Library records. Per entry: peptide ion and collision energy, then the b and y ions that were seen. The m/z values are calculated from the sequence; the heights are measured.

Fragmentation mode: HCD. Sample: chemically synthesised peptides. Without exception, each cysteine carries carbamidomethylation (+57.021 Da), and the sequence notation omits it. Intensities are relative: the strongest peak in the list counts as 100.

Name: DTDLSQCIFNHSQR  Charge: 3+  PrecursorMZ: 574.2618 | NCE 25
175.119 (0.8) = y1
217.082 (15.8) = b2
264.138 (0.7) = y4 2+
303.178 (0.7) = y2
321.159 (0.5) = y5 2+
332.109 (22.2) = b3
390.210 (3.9) = y3
394.694 (2.8) = y6 2+
445.193 (4.1) = b4
451.236 (2.5) = y7 2+
527.268 (3.4) = y4
531.251 (13.1) = y8 2+
532.225 (0.9) = b5
595.280 (14.0) = y9 2+
638.796 (100.0) = y10 2+
641.311 (5.1) = y5
695.338 (36.9) = y11 2+
752.852 (90.3) = y12 2+
788.380 (9.4) = y6
803.376 (1.7) = y13 2+
901.464 (4.2) = y7
1061.495 (4.7) = y8

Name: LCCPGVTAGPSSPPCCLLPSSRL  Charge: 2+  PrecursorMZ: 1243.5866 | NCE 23
375.235 (2.9) = y3
434.153 (12.7) = b3
462.267 (4.6) = y4
559.320 (100.0) = y5
588.227 (4.6) = b5
672.404 (14.8) = y6
687.295 (30.4) = b6
788.343 (9.5) = b7
814.400 (3.5) = y15 2+
859.380 (20.1) = b8
916.402 (11.8) = b9
978.487 (2.8) = y19 2+
1027.014 (78.0) = y20 2+
1100.486 (8.4) = b11
1107.029 (36.5) = y21 2+
1178.039 (4.1) = b22 2+
1187.045 (6.5) = y22 2+
1187.518 (29.6) = b12
1202.602 (7.1) = y10
1299.655 (66.5) = y11
1386.687 (14.3) = y12
1570.772 (17.9) = y14
1627.793 (35.7) = y15
1698.830 (21.5) = y16
1799.878 (29.5) = y17
1814.769 (3.4) = b17
1927.853 (18.5) = b18

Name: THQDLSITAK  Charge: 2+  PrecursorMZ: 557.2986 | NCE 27
147.113 (11.7) = y1
218.150 (11.2) = y2
239.114 (100.0) = b2
319.198 (13.4) = y3
367.172 (13.4) = b3
398.203 (1.1) = b7 2+
432.282 (2.8) = y4
438.245 (0.4) = y8 2+
448.727 (1.6) = b8 2+
482.199 (6.1) = b4
484.246 (0.3) = b9 2+
506.775 (54.9) = y9 2+
519.314 (6.5) = y5
595.283 (5.7) = b5
632.398 (9.1) = y6
682.315 (5.6) = b6
747.425 (24.4) = y7
795.400 (4.0) = b7
875.483 (87.2) = y8
896.447 (3.6) = b8
967.484 (3.2) = b9

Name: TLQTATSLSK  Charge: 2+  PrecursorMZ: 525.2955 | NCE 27
147.113 (3.3) = y1
215.139 (60.0) = b2
234.145 (10.1) = y2
268.158 (0.2) = y5 2+
303.676 (1.7) = y6 2+
343.198 (12.4) = b3
347.229 (4.8) = y3
354.200 (0.4) = y7 2+
418.230 (25.2) = y8 2+
434.261 (14.1) = y4
444.245 (3.5) = b4
474.772 (5.6) = y9 2+
515.282 (1.2) = b5
535.309 (17.8) = y5
606.346 (25.5) = y6
616.330 (0.4) = b6
703.362 (0.2) = b7
707.393 (72.8) = y7
835.452 (100.0) = y8
948.536 (1.7) = y9

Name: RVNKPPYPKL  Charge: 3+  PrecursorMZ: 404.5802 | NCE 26
132.102 (23.8) = y1
249.661 (1.6) = b4 2+
256.177 (6.7) = b2
260.197 (5.1) = y2
298.187 (55.6) = b5 2+
309.186 (3.8) = y5 2+
346.714 (6.7) = b6 2+
357.250 (47.7) = y3
357.713 (66.0) = y6 2+
370.220 (16.1) = b3
428.245 (26.7) = b7 2+
476.772 (15.3) = b8 2+
498.315 (100.0) = b4
520.313 (9.1) = y4
540.819 (49.9) = b9 2+
595.367 (3.0) = b5
617.366 (42.4) = y5
692.420 (0.8) = b6
714.419 (24.3) = y6
855.484 (19.0) = b7

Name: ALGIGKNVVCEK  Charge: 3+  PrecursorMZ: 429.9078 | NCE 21
147.113 (0.5) = y1
185.128 (8.7) = b2
242.150 (1.4) = b3
268.131 (0.2) = y4 2+
276.155 (0.4) = y2
317.665 (0.1) = y5 2+
355.234 (0.4) = b4
377.235 (0.2) = b8 2+
436.186 (2.9) = y3
438.734 (0.6) = y7 2+
467.245 (8.7) = y8 2+
523.787 (3.5) = y9 2+
535.254 (3.8) = y4
540.350 (0.3) = b6
552.298 (100.0) = y10 2+
608.840 (5.5) = y11 2+
634.323 (0.7) = y5
654.393 (0.9) = b7
748.366 (2.2) = y6
753.462 (0.6) = b8
876.461 (0.1) = y7
933.482 (1.1) = y8

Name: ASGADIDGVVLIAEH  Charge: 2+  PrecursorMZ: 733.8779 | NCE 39
156.077 (100.0) = y1
159.076 (18.3) = b2
216.098 (33.3) = b3
285.119 (26.7) = y2
287.135 (10.8) = b4
356.156 (64.6) = y3
402.162 (20.3) = b5
469.241 (26.5) = y4
515.246 (1.6) = b6
582.325 (14.4) = y5
630.273 (0.5) = b7
681.393 (8.4) = y6
687.294 (0.7) = b8
698.359 (0.7) = y14 2+
780.461 (1.1) = y7
786.363 (0.9) = b9
837.483 (4.2) = y8
885.431 (0.7) = b10
952.510 (5.0) = y9
1065.594 (0.8) = y10
1180.621 (0.9) = y11

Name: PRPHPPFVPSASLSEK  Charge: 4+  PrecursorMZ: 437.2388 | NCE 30
147.113 (17.9) = y1
238.639 (3.1) = y4 2+
244.640 (3.4) = b4 2+
254.161 (6.9) = b2
276.155 (9.2) = y2
277.154 (2.2) = b7 3+
282.155 (2.6) = y5 2+
293.166 (11.2) = b5 2+
341.693 (9.4) = b6 2+
363.187 (50.2) = y3
409.716 (4.7) = y8 2+
415.227 (61.0) = b7 2+
424.228 (1.1) = b12 3+
464.761 (100.0) = b8 2+
476.271 (19.5) = y4
488.273 (62.9) = b4
513.288 (3.3) = b9 2+
556.804 (10.4) = b10 2+
563.304 (43.2) = y5
585.326 (3.5) = b5
592.322 (6.3) = b11 2+
634.341 (15.4) = y6
721.373 (11.9) = y7
800.418 (4.6) = b15 2+
818.425 (2.6) = y8
829.447 (5.1) = b7
928.515 (16.5) = b8

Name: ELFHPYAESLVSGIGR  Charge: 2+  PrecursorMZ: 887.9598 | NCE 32
175.119 (6.6) = y1
243.134 (30.2) = b2
402.246 (3.0) = y4
489.278 (4.5) = y5
527.261 (35.5) = b4
588.346 (4.1) = y6
624.833 (5.6) = y12 2+
693.362 (9.9) = y13 2+
788.462 (6.8) = y8
917.505 (6.2) = y9
988.542 (11.7) = y10
1151.605 (11.6) = y11
1248.658 (100.0) = y12
1385.717 (4.8) = y13

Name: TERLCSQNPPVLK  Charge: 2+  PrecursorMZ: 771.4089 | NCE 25
147.113 (16.8) = y1
260.197 (27.8) = y2
495.227 (5.6) = b8 2+
543.753 (7.0) = b9 2+
553.371 (76.6) = y5
592.280 (17.2) = b10 2+
641.814 (37.9) = b11 2+
656.364 (19.0) = y11 2+
667.414 (6.3) = y6
698.356 (31.3) = b12 2+
875.404 (7.8) = b7
989.447 (100.0) = b8
1282.621 (35.8) = b11
1395.705 (23.2) = b12

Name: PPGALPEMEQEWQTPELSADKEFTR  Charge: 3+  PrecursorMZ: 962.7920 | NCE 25
175.119 (6.1) = y1
252.134 (1.7) = b3
276.167 (2.4) = y2
323.171 (6.6) = b4
340.690 (3.1) = y5 2+
423.235 (7.8) = y3
436.255 (34.1) = b5
477.238 (5.1) = y8 2+
533.780 (8.6) = y9 2+
552.278 (5.9) = y4
598.301 (2.3) = y10 2+
646.828 (84.3) = y11 2+
662.351 (8.7) = b7
680.373 (14.5) = y5
697.352 (35.6) = y12 2+
761.381 (9.0) = y13 2+
793.391 (10.0) = b8
795.400 (6.9) = y6
854.420 (9.1) = y14 2+
866.437 (9.7) = y7
918.942 (2.6) = y15 2+
922.434 (15.9) = b9
953.469 (25.6) = y8
982.971 (2.4) = y16 2+
1050.492 (16.7) = b10
1066.553 (10.2) = y9
1113.013 (4.6) = y18 2+
1179.535 (57.1) = b11
1195.595 (6.5) = y10
1226.060 (22.9) = y20 2+
1232.570 (3.7) = b22 2+
1292.648 (100.0) = y11
1365.614 (19.8) = b12
1393.696 (27.0) = y12
1493.673 (10.0) = b13
1521.754 (7.8) = y13
1594.721 (14.2) = b14

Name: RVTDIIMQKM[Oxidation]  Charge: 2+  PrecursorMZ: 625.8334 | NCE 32
166.053 (100.0) = y1
294.148 (20.1) = y2
349.713 (1.7) = b6 2+
415.234 (2.2) = b7 2+
422.207 (3.3) = y3
472.251 (18.3) = b4
479.263 (1.1) = b8 2+
543.310 (2.1) = b9 2+
553.247 (4.8) = y4
585.336 (30.8) = b5
666.331 (0.9) = y5
698.420 (42.8) = b6
779.415 (1.9) = y6
829.460 (43.6) = b7
957.519 (66.8) = b8
1085.614 (21.6) = b9

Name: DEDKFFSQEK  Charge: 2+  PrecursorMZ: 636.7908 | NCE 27
147.113 (33.1) = y1
245.077 (36.3) = b2
276.155 (23.1) = y2
360.104 (21.4) = b3
391.671 (0.4) = b6 2+
404.214 (8.9) = y3
435.187 (1.0) = b7 2+
457.243 (39.5) = y7 2+
488.199 (15.4) = b4
491.246 (47.7) = y4
499.217 (1.5) = b8 2+
514.756 (100.0) = y8 2+
563.738 (1.7) = b9 2+
579.277 (55.9) = y9 2+
635.267 (32.8) = b5
638.314 (81.6) = y5
782.336 (16.0) = b6
785.383 (99.2) = y6
869.368 (4.6) = b7
913.478 (17.7) = y7
997.426 (5.7) = b8
1028.505 (23.0) = y8
1126.469 (9.4) = b9

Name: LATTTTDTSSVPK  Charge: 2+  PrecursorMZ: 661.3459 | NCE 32
147.113 (6.8) = y1
185.128 (56.1) = b2
244.166 (100.0) = y2
286.176 (15.6) = b3
343.234 (6.2) = y3
387.224 (1.5) = b4
417.714 (0.9) = y8 2+
430.266 (4.8) = y4
468.238 (1.5) = y9 2+
488.271 (0.8) = b5
517.298 (7.1) = y5
518.761 (1.1) = y10 2+
569.285 (1.4) = y11 2+
618.346 (16.7) = y6
704.346 (0.6) = b7
733.373 (19.9) = y7
805.394 (0.8) = b8
834.420 (36.3) = y8
935.468 (46.6) = y9
1036.516 (24.2) = y10
1137.563 (25.2) = y11
1208.600 (6.9) = y12